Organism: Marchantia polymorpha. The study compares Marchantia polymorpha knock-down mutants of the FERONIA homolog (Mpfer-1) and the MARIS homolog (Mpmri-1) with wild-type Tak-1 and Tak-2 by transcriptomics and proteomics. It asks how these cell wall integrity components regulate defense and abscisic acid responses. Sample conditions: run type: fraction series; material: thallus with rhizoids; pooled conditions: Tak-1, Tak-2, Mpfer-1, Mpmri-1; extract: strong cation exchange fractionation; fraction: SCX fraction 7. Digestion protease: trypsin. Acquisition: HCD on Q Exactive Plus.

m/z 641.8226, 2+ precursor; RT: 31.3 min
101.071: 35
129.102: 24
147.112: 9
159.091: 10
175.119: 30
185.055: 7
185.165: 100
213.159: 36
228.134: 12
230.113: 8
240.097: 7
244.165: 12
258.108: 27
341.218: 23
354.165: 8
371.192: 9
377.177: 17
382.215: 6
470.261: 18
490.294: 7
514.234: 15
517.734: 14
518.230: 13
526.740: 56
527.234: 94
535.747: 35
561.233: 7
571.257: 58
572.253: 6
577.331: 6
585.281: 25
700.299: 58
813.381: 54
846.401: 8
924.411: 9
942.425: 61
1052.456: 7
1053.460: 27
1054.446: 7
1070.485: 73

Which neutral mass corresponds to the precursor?
1281.631 Da, i.e. (m/z − 1.00728) × 2.

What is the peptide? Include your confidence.
1. LVQELEGHSDR - 0.99

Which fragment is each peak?
175.119 -> y1, 377.177 -> y3, 514.234 -> y4, 571.257 -> y5, 700.299 -> y6, 813.381 -> y7, 942.425 -> y8, 1070.485 -> y9, 535.747 -> y9^2, 585.281 -> y10^2, 213.159 -> b2, 341.218 -> b3, 470.261 -> b4, 924.411 -> y8-18, 1053.460 -> y9-17, 526.740 -> y9-18^2, 527.234 -> y9-17^2, 185.165 -> a2, 228.134 -> internal VQ, 230.113 -> internal QE-28, 240.097 -> internal QE-18, 258.108 -> internal QE, 371.192 -> internal QEL, 101.071 -> Q immonium

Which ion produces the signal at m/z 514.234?
m/z 514.234, ion y4, the last 4 residues (HSDR), charge 1+.

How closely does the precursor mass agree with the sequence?
The theoretical value, m/z 641.8229, yields a relative error of -0.5 ppm.

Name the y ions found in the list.
y1, y3, y4, y5, y6, y7, y8, y9 and y10.